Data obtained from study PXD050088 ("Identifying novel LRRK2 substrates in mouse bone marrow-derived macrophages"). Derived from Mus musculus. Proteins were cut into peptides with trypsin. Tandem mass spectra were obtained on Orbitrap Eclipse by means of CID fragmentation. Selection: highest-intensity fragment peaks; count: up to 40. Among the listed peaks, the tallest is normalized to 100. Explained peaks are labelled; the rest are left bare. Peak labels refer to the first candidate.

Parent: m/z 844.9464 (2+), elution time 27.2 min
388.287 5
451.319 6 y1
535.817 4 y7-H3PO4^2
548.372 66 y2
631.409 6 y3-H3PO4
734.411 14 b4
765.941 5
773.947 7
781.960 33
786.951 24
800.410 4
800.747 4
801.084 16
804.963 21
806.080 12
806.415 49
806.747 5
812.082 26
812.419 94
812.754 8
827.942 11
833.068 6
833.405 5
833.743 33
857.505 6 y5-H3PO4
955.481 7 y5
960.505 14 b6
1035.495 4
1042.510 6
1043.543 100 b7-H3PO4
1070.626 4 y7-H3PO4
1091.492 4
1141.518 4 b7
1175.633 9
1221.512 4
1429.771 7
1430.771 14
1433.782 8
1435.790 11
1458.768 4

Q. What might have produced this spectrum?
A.
1. [TMTpro]-SEGRPET[Phospho]PK[TMTpro] (99%)

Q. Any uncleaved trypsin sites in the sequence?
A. There are none.